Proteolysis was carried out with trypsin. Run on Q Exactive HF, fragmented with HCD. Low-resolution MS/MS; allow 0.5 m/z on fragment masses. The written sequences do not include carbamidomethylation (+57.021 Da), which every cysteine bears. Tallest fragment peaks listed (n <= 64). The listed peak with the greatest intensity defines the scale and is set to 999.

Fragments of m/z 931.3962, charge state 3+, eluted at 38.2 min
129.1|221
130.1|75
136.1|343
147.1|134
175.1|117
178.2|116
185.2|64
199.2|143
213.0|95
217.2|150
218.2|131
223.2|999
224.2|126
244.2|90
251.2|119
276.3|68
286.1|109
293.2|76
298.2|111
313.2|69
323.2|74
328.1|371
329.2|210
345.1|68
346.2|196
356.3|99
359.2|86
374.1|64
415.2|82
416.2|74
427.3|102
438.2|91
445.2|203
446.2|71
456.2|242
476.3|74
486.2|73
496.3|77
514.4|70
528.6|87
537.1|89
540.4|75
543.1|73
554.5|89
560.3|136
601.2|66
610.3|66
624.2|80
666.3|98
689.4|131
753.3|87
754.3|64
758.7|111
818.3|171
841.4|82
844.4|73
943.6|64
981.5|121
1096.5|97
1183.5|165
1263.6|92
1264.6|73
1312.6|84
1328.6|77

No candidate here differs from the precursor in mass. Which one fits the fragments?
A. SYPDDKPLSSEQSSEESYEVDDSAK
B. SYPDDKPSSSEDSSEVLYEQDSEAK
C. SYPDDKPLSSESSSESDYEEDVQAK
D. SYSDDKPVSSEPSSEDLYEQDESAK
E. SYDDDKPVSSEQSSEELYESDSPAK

Which one? C, SYPDDKPLSSESSSESDYEEDVQAK. Number of matched b and y ions: 4 for A, 5 for B, 15 for C, 4 for D and 3 for E.

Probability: 99%
Annotated peaks:
129.1 y(1)-H2O
136.1 Y immonium
147.1 y(1)
218.2 y(2)
223.2 a(2) or y(4)++
251.2 b(2)
328.1 y(3)-H2O
345.1 y(6)++
346.2 y(3)
427.3 y(4)-H2O
445.2 y(4)
446.2 y(4) isotope
560.3 y(5)
610.3 b(11)++
689.4 y(6)
818.3 y(7)
981.5 y(8)
1096.5 y(9)
1183.5 y(10)
1312.6 y(11)